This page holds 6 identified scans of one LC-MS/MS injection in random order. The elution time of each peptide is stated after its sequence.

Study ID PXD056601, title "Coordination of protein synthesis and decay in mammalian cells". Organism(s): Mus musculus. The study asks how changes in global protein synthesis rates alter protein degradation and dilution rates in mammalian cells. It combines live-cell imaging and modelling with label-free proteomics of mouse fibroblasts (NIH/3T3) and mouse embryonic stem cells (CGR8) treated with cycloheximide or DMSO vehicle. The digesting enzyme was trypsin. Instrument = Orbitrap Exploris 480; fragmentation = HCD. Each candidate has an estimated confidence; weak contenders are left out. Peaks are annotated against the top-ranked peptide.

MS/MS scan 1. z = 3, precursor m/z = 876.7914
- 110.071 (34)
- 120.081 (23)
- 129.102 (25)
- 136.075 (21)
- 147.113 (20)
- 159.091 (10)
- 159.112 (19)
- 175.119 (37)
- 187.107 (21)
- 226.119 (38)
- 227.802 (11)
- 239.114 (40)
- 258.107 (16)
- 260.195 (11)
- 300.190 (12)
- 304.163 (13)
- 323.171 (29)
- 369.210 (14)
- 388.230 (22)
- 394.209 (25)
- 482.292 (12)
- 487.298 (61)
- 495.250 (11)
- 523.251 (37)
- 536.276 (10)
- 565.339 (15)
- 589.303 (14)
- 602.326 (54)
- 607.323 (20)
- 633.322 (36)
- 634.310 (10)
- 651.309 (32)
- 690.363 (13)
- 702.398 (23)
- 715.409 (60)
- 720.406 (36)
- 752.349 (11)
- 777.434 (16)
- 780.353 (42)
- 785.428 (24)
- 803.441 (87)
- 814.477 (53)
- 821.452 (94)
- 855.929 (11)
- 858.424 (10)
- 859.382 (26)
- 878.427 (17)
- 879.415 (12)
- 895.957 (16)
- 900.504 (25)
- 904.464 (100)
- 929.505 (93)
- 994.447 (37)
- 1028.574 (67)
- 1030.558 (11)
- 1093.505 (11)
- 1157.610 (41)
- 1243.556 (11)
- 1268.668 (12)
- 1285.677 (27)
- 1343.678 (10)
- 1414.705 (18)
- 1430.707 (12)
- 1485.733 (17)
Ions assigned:
mz,ion
904.464,y16++
821.452,b8
929.505,y8
803.441,b8-H2O
1028.574,y9
487.298,y4
715.409,y6
602.326,y5
814.477,y7
1157.610,y10
239.114,b2
226.119,internal PQ
523.251,internal PPQAE
175.119,y1
720.406,b7
110.071,immonium H
651.309,internal PPQAEQ
323.171,internal PPQ
1285.677,y11
394.209,internal PPQA
900.504,b9-H2O
702.398,b7-H2O
388.230,y3
607.323,b6
1414.705,y12
1485.733,y13
895.957,y16-NH3++
258.107,internal EQ
369.210,internal PSLA
589.303,b6-H2O
304.163,b6++
855.929,y15++
1343.678,b13
536.276,b5
Top candidate: HTPSLALTPPQAEQEVDVLDVNVR
Reliability: 99%
Recorded at 114.3 min

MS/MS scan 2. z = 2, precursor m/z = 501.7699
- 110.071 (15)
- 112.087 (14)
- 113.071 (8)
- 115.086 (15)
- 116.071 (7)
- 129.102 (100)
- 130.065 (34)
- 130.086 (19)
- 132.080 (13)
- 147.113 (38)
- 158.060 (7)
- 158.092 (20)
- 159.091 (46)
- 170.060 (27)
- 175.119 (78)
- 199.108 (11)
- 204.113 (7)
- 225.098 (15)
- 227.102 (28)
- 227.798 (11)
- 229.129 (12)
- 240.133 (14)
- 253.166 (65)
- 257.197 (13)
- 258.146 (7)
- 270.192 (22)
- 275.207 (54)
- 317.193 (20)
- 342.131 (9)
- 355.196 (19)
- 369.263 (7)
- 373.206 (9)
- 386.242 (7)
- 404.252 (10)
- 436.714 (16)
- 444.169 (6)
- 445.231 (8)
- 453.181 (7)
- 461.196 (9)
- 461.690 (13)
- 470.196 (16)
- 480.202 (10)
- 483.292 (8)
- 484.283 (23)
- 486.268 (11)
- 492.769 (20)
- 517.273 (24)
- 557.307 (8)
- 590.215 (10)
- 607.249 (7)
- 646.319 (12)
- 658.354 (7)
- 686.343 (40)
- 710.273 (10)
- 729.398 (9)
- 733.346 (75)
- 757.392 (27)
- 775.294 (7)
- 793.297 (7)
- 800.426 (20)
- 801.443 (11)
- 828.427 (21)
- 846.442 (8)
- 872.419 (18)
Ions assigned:
mz,ion
175.119,y1
733.346,y7
253.166,b2-NH3
686.343,b6
757.392,b7
517.273,y5
270.192,b2
828.427,b8
317.193,y3
800.426,a8
158.092,y1-NH3
492.769,p-H2O++
872.419,y8-NH3
436.714,y8-NH3++
112.087,immonium R-NH3
229.129,y2-NH3
646.319,y6
486.268,b4
445.231,y8++
557.307,b5
658.354,a6
Top candidate: LRSEAEAAR
Reliability: 99%
Recorded at 31.4 min

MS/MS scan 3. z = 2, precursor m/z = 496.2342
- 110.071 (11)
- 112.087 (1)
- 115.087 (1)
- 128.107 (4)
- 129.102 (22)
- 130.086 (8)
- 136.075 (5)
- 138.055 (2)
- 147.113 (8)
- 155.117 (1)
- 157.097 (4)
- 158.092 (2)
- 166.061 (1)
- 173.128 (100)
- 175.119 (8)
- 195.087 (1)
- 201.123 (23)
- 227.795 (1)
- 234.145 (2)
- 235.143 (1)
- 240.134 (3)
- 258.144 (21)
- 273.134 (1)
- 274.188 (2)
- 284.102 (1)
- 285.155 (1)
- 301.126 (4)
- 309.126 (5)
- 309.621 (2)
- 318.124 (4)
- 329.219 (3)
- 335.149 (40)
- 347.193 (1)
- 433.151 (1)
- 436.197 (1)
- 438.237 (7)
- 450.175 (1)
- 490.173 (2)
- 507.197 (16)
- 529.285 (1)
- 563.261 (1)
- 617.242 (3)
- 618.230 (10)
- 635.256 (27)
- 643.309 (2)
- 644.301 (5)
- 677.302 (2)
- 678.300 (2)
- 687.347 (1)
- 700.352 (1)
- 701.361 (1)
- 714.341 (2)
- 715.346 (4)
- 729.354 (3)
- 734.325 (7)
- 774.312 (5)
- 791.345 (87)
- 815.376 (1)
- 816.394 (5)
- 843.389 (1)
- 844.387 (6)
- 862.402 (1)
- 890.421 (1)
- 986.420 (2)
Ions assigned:
mz,ion
173.128,a2
791.345,y7
335.149,y2
635.256,y5
201.123,b2
129.102,internal VG-CO
258.144,b3
507.197,y4
618.230,y5-NH3
175.119,y1
734.325,y6
774.312,y7-NH3
309.126,y5-H2O++
318.124,y2-NH3
157.097,internal VG
617.242,y5-H2O
240.134,b3-H2O
309.621,y5-NH3++
158.092,y1-NH3
490.173,y4-NH3
450.175,y3
285.155,internal GVQ
112.087,immonium R-NH3
890.421,y8
433.151,y3-NH3
Top candidate: TVGVQGDC[Carbamidomethyl]R
Reliability: 99%
Recorded at 38.5 min

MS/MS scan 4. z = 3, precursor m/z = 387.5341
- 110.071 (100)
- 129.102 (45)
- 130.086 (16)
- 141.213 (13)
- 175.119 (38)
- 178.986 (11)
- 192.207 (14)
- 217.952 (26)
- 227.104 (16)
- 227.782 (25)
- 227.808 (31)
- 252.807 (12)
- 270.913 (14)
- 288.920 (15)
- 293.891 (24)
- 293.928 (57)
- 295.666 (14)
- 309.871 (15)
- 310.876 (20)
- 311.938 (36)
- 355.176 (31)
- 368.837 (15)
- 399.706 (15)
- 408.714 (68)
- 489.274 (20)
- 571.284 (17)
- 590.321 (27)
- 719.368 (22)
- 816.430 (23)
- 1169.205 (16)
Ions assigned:
mz,ion
408.714,y7++
175.119,y1
590.321,y5
816.430,y7
719.368,y6
489.274,y4
571.284,b5
399.706,y7-H2O++
295.666,y5++
Top candidate: KTDPETGKER
Reliability: 99%
Recorded at 25.4 min

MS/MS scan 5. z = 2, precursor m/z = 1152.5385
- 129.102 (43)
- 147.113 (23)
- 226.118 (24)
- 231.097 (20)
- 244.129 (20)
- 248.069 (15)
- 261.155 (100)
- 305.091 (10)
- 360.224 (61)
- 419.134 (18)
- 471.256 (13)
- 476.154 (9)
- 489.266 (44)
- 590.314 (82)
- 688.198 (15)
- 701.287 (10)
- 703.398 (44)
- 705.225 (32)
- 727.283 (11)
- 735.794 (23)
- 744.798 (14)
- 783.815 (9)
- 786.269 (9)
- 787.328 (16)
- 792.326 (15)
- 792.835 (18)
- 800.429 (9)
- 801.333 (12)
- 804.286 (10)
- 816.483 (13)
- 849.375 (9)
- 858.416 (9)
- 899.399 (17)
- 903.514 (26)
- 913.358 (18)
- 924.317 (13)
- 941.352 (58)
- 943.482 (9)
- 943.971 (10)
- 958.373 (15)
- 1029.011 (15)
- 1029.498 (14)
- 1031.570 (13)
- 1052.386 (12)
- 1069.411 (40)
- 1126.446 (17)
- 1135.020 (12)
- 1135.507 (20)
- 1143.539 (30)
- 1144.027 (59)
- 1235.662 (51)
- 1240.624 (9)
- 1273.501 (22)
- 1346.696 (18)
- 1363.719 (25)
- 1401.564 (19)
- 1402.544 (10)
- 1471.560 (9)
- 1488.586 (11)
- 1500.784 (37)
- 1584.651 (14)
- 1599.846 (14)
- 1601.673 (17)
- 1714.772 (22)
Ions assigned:
mz,ion
261.155,y2
590.314,y5
360.224,y3
1144.027,p-NH3++
941.352,b10
1235.662,y11
703.398,y6
489.266,y4
129.102,y1-H2O
1069.411,b11
1500.784,y13
705.225,b8
1143.539,p-H2O++
903.514,y8
1363.719,y12
735.794,b15-H2O++
147.113,y1
1273.501,b13
1714.772,b17
244.129,y2-NH3
231.097,internal TE
1401.564,b14
419.134,b4
792.835,b16-NH3++
1346.696,y12-NH3
913.358,a10
1601.673,b16
899.399,b18-H2O++
1029.011,y20++
688.198,b8-NH3
248.069,b2
1584.651,b16-NH3
1599.846,y14
744.798,b15++
924.317,b10-NH3
816.483,y7
471.256,y4-H2O
1031.570,y9
1052.386,b11-NH3
1488.586,b15
804.286,b9
701.287,b14++
305.091,b3
1471.560,b15-NH3
476.154,b5
849.375,b17-NH3++
800.429,y14++
Top candidate: C[Carbamidomethyl]SGNGGGDVHQGFQSLLTEVNK
Reliability: 99%
Recorded at 98.5 min

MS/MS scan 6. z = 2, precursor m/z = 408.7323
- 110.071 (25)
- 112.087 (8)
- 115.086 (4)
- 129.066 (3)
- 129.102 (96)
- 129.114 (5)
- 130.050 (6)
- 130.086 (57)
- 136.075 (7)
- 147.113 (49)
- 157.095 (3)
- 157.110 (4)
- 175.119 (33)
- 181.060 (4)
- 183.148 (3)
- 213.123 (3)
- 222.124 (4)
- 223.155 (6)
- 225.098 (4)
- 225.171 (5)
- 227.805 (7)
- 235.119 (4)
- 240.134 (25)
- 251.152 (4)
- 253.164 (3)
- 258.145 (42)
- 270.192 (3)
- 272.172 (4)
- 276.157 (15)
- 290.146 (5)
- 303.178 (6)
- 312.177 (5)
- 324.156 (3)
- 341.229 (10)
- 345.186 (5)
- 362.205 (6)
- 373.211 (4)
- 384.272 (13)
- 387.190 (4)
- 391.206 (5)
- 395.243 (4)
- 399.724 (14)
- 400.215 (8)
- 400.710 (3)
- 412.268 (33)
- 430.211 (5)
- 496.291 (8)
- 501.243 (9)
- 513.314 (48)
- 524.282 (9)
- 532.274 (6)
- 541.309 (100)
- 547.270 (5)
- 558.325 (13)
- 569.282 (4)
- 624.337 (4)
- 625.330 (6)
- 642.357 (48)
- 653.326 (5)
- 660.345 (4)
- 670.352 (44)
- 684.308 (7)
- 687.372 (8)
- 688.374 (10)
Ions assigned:
mz,ion
541.309,b5
129.102,y1-H2O
130.086,y1-NH3
147.113,y1
642.357,a6
513.314,a5
670.352,b6
258.145,y2-H2O
412.268,b4
276.157,y2
399.724,p-H2O++
384.272,a4
341.229,b3
524.282,b5-NH3
112.087,immonium R-NH3
400.215,p-NH3++
129.114,a1
547.270,y5
653.326,b6-NH3
387.190,y3-H2O
395.243,b4-NH3
270.192,b2
253.164,b2-NH3
Top candidate: RIAAEEK
Reliability: 95%
Recorded at 29.0 min